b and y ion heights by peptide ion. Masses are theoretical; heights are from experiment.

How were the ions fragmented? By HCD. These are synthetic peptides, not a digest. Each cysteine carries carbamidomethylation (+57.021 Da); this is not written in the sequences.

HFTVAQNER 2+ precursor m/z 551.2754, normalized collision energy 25
175.119	5	y1
285.135	95	b2
304.162	1	y2
358.688	1	y6^2
386.182	10	b3
418.204	2	y3
482.746	4	y8^2
485.251	5	b4
546.263	6	y4
556.288	4	b5
617.300	17	y5
684.346	2	b6
716.369	18	y6
798.389	1	b7
817.416	100	y7
927.432	3	b8
964.485	39	y8

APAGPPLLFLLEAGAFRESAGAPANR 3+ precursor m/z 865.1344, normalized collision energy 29
169.097	100	b2
175.119	30	y1
240.134	46	b3
297.156	65	b4
394.208	31	b5
604.345	13	b7
652.329	9	y13^2
687.847	35	y14^2
717.429	11	b8
743.379	15	y8
808.911	25	y16^2
938.987	60	y18^2
995.529	40	y19^2
1052.071	14	y20^2
1177.634	44	y23^2

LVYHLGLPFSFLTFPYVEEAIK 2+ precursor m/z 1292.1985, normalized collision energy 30
147.113	7	y1
213.160	4	b2
260.197	9	y2
331.234	12	y3
376.223	1	b3
460.277	15	y4
513.282	50	b4
589.319	14	y5
626.366	46	b5
683.388	60	b6
688.388	8	y6
796.472	100	b7
818.450	2	b14^2
851.451	4	y7
866.977	2	b15^2
893.524	2	b8
948.504	67	y8
948.508	67	b16^2
1040.593	6	b9
1062.564	2	b18^2
1095.572	19	y9
1104.591	11	y19^2
1127.625	6	b10
1162.604	2	b20^2
1186.122	5	y20^2
1196.620	13	y10
1274.693	5	b11
1309.704	7	y11
1387.777	9	b12
1456.772	4	y12
1488.825	5	b13
1543.804	6	y13
1635.893	13	b14
1690.873	2	y14
1787.925	40	y15
1901.010	3	y16
1958.031	11	y17

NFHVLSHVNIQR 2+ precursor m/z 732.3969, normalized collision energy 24
175.119	6	y1
303.178	6	y2
399.178	42	b3
498.246	41	b4
530.305	11	y4
601.841	100	y10^2
611.330	22	b5
629.373	12	y5
675.375	8	y11^2
766.432	17	y6
835.421	7	b7
853.464	46	y7
934.489	16	b8
966.548	71	y8
1048.532	7	b9
1065.616	37	y9
1161.616	5	b10
1202.675	9	y10

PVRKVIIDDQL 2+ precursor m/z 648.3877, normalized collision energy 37
132.102	35	y1
197.128	39	b2
347.242	37	b6^2
353.230	18	b3
403.784	23	b7^2
461.298	17	b8^2
481.325	25	b4
518.811	67	b9^2
580.393	64	b5
693.477	100	b6
806.561	59	b7
921.588	83	b8
1036.615	88	b9

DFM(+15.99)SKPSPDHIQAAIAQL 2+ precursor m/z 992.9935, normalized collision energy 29
132.102	4	y1
260.160	16	y2
263.103	10	b2
331.198	12	y3
410.138	41	b3
497.170	13	b4
579.748	20	b10^2
625.265	6	b5
636.290	15	b11^2
700.319	34	b12^2
735.838	53	b13^2
771.356	100	b14^2
827.898	26	b15^2
863.417	27	b16^2
927.446	18	b17^2
1021.430	6	b9
1360.722	13	y13

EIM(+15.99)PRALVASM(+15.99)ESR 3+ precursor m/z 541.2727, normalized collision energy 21
175.119	3	y1
243.134	11	b2
262.151	8	y2
269.618	4	y4^2
313.134	30	y5^2
348.653	47	y6^2
390.169	7	b3
391.194	9	y3
398.187	17	y7^2
414.226	6	b7^2
463.760	12	b8^2
499.279	7	b9^2
538.229	31	y4
542.795	3	b10^2
568.298	1	y10^2
616.824	94	y11^2
625.261	80	y5
680.834	1	b12^2
690.342	69	y12^2
696.298	100	y6
714.360	1	b6
795.367	23	y7
827.444	8	b7
926.513	7	b8
997.550	3	b9

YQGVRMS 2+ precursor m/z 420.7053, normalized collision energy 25
106.050	1	y1
237.090	1	y2
292.129	18	b2
302.664	1	b5^2
339.174	1	y6^2
349.151	1	b3
393.191	5	y3
492.260	2	y4
549.281	100	y5
604.320	1	b5
677.340	16	y6

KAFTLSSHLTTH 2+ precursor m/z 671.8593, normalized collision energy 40
156.077	100	y1
200.139	9	b2
257.124	18	y2
347.208	6	b3
358.172	15	y3
436.735	2	b8^2
448.255	1	b4
471.256	8	y4
498.759	1	y9^2
561.340	2	b5
572.293	2	y10^2
608.315	6	y5
695.347	5	y6
735.404	3	b7
782.379	7	y7
872.462	2	b8
895.463	4	y8
985.547	2	b9
996.511	5	y9
1143.579	3	y10
1214.616	2	y11